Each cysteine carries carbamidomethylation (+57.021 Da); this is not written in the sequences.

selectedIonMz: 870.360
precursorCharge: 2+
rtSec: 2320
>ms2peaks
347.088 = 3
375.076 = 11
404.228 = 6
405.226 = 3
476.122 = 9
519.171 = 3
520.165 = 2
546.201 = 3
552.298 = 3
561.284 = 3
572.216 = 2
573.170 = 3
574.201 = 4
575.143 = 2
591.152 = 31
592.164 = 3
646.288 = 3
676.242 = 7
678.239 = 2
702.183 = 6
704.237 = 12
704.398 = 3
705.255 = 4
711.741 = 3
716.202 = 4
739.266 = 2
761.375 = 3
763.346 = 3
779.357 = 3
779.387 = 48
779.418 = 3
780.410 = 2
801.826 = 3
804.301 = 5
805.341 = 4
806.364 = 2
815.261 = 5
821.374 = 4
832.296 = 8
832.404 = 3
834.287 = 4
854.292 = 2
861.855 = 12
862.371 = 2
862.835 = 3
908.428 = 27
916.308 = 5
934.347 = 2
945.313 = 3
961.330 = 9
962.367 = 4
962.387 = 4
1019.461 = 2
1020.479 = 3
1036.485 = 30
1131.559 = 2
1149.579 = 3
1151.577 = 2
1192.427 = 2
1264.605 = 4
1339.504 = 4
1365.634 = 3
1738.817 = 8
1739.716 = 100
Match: MY[+79.9663]TDIQEPMFSAAR (0.99)
Mods: phosphorylation on Y2
Theoretical neutral mass: 1738.7096 Da
Share of listed intensity explained: 73%
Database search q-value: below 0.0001
Protein's organism: Homo sapiens
Stretches of unproven order: M1-Y2, P8-F10, S11-R14
Matched peaks: a2 347.088 | b2 375.076 | y4 404.228 | b3 476.122 | b4 591.152 | a5 676.242 | b5 704.237 | y7-H2O 761.375 | y7 779.387 | a6 804.301 | b6-NH3 815.261 | precursor-H3PO4(2+) 821.374 | b6 832.296 | precursor-NH3(2+) 861.855 | y8 908.428 | b7 961.330 | y9-NH3 1019.461 | y9 1036.485 | y10-H2O 1131.559 | y10 1149.579 | y11 1264.605 | y12 1365.634 | precursor 1739.716

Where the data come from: The sample is from Homo sapiens. The sample: strain: HEK293T; material: cell lysate; extract: TiO2 phosphopeptide enrichment. Enzyme used for proteolysis: trypsin.